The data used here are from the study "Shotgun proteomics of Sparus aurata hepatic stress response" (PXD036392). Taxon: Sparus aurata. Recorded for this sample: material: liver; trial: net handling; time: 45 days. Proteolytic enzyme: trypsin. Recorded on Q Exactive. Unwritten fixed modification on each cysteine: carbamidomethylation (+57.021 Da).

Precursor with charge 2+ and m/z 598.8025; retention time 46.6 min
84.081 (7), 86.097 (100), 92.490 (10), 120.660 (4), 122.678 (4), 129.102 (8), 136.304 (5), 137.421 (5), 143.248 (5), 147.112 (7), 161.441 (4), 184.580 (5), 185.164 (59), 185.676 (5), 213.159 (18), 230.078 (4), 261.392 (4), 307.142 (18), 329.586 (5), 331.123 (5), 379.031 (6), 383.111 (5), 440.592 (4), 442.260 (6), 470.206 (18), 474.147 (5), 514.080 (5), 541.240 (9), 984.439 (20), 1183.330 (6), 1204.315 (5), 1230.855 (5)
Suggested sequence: IVTDNLAYCK 0.99
Modifications: only the fixed ones
Calculated monoisotopic mass: 1195.5907 Da
Precursor mass error: -0.2 ppm
Share of listed intensity explained: 73%
Cleavages seen: 5 of 9
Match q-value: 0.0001
From protein: Nucleolar protein 58 (NOP58, A0A671Z2C6)
Position in protein: 198-207
Taxon: Sparus aurata
Order taken from the database: I1-V2, T3-L6
Marked peaks: 84.08 (imm(K-NH3)), 86.10 (imm(L/I)), 129.10 (y(1)-H2O), 147.11 (y(1)), 185.16 (a(2)), 213.16 (b(2)), 230.08 (int(DN)), 307.14 (y(2)), 331.12 (int(TDN)), 470.21 (y(3)), 541.24 (y(4)), 984.44 (y(8))